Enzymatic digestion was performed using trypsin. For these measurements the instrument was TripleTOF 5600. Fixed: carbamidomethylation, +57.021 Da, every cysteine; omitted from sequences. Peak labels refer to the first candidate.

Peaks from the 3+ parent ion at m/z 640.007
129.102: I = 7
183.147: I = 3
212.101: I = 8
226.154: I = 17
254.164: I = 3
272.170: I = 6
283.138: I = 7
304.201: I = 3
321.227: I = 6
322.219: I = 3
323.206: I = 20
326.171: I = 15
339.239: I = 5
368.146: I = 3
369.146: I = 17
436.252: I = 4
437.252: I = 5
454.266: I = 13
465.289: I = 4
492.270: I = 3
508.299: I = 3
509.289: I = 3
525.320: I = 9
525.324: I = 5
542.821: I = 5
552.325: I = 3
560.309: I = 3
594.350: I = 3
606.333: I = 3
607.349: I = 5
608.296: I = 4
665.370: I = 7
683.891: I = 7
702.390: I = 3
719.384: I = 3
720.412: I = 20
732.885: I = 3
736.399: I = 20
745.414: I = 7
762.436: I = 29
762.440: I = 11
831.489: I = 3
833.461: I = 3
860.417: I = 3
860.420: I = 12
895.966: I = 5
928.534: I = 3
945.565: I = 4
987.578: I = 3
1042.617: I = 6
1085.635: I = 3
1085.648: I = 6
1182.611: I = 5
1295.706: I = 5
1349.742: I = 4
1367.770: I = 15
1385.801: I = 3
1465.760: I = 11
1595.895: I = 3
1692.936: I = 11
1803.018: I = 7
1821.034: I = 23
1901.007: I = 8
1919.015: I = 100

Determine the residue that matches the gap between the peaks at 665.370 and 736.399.
Subtraction gives 71.029, which matches the residue mass of alanine (A) (71.037).

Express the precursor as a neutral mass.
1916.999 Da [(m/z − 1.00728) × 3].

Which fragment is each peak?
272.170 y2 +PR
525.324 y4 +PR
860.417 y7 +PAS[Phospho]
1182.611 y10 +PPK
732.885 y13(2+) +PNA
226.154 b2 +KP
339.239 b3 +L
454.266 b4 +D
665.370 b6 +PN
736.399 b7 +A
833.461 b8 +P
508.299 y4-17
594.350 y5-98
762.436 y7-98
987.578 y9-98
542.821 y10-98(2+)
683.891 y13-98(2+)
321.227 b3-18
322.219 b3-17
436.252 b4-18
719.384 b7-17
1295.706 b13-98
607.349 parent-98(3+)
283.138 int. PNA
323.206 int. PPK
326.171 int. PLD

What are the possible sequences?
KPLDPNAPPKPAS[Phospho]PRPR [firm]